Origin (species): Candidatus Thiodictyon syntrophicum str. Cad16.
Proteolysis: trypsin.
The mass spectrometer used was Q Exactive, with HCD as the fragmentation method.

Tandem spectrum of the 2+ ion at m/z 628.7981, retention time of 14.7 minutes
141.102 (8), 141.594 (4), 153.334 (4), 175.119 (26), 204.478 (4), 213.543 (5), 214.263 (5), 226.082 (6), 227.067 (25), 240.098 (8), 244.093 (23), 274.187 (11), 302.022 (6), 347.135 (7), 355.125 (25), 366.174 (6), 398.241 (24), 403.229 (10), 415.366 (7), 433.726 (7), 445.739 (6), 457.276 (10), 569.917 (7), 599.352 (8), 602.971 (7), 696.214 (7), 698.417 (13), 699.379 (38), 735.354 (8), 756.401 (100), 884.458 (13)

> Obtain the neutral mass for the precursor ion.
The calculation (m/z − 1.00728) × 2 returns 1255.582 Da.

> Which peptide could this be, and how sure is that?
EDQQGPAQEVR (near certain, 99%)

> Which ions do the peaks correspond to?
756.401: y7, 699.379: y6, 175.119: y1, 227.067: b2-H2O, 355.125: b3-H2O, 244.093: int. DQ, 884.458: y8, 274.187: y2, 403.229: y3, 433.726: y8-H2O++

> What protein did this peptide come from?
Transport protein (THSYN_11000, A0A2K8U741), residues 265 to 275.

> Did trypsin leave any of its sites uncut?
No site was missed.

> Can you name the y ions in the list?
y1, y2, y3, y6, y7 and y8.

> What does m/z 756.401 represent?
m/z 756.401: y7, the last 7 residues (GPAQEVR), charge 1+.